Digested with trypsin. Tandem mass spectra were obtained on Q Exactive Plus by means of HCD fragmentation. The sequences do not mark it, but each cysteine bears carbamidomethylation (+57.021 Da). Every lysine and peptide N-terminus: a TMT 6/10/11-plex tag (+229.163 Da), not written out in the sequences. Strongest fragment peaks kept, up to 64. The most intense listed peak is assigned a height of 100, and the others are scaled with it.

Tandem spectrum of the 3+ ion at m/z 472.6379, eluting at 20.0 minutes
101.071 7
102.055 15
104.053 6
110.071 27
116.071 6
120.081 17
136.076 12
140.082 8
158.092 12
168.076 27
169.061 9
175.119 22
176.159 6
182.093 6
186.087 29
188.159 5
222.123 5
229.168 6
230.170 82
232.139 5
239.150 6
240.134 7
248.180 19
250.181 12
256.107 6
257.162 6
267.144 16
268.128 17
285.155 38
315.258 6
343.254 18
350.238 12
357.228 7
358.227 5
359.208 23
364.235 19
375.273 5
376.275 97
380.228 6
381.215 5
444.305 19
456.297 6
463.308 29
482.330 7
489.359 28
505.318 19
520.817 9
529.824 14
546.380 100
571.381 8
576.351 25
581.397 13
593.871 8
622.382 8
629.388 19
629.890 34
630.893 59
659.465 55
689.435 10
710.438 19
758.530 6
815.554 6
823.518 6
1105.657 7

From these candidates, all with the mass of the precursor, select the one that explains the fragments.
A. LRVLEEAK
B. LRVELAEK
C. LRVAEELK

Final answer: B, LRVELAEK. How many b and y ions does each candidate match? 5 for A, 9 for B and 5 for C.

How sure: confident
Marked peaks: y1 376.275 | y2 505.318 | y3 576.351 | y4 689.435 | b1 343.254 | b2(2+) 250.181 | b4(2+) 364.235 | b6(2+) 456.297 | b7(2+) 520.817 | b2-NH3 482.330 | b3-NH3 581.397 | b4-NH3 710.438 | b5-NH3 823.518 | a1 315.258 | immonium E 102.055 | cleaved tag 230.170